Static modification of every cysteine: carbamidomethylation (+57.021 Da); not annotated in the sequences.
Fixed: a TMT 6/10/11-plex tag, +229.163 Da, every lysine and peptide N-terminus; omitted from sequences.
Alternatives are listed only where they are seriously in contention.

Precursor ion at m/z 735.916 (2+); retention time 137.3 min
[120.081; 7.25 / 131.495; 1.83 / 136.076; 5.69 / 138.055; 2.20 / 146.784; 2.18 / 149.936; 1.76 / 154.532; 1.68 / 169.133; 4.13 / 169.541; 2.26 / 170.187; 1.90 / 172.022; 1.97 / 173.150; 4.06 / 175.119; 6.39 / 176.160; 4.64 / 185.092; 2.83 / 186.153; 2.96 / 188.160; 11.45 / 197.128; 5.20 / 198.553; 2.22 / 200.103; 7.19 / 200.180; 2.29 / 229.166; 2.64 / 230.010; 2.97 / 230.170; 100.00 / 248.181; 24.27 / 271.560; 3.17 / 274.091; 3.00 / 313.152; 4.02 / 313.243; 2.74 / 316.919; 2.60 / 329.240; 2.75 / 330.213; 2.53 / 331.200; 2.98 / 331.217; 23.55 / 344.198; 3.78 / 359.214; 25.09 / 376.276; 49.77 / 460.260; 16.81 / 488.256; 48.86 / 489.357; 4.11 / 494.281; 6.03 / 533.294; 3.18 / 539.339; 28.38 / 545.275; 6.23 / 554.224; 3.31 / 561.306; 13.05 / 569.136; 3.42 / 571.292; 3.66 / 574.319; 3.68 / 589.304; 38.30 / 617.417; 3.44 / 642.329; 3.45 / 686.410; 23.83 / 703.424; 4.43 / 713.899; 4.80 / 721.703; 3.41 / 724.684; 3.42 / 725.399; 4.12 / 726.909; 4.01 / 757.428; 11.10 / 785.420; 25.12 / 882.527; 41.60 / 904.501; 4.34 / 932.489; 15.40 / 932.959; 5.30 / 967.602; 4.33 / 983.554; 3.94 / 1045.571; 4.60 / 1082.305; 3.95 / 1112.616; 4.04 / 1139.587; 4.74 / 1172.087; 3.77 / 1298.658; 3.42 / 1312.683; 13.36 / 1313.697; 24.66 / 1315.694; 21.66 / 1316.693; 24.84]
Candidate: EETPVFYK (99%)
Calculated mass: 1469.8172 Da | Share of listed intensity explained: 64% | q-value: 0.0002 | Protein's organism: Homo sapiens | Stretches of unproven order: P4-V5
Annotated peaks: {"y1": 376.276, "y2": 539.339, "y3": 686.410, "y5": 882.527, "y7": 1112.616, "b1": 359.214, "b2": 488.256, "b3": 589.304, "b5": 785.420, "b6": 932.489, "b3-H2O": 571.292, "a1": 331.217, "a2": 460.260, "a3": 561.306, "a5": 757.428, "a6": 904.501, "p-H2O++": 726.909, "int PV-CO": 169.133, "int PV": 197.128, "int PVF": 344.198, "imm F": 120.081, "imm Y": 136.076, "tag ion": 230.170}

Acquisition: The biological material was derived from Homo sapiens. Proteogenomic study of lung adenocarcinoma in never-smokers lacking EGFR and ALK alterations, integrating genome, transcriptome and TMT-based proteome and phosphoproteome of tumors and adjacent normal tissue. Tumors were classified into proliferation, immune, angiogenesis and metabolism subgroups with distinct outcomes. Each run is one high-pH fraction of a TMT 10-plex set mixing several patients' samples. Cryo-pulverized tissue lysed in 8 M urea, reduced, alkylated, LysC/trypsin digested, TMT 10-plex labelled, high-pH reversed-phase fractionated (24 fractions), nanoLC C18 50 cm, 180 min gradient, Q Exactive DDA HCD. Sample conditions: material: lung tissue; clinical group: never-smoker lung adenocarcinoma without EGFR or ALK alteration; extract: tryptic peptides, high-pH reversed-phase fraction, global proteome; fraction: 10. The protease here was trypsin. The spectra come from Q Exactive, and fragmentation was by HCD.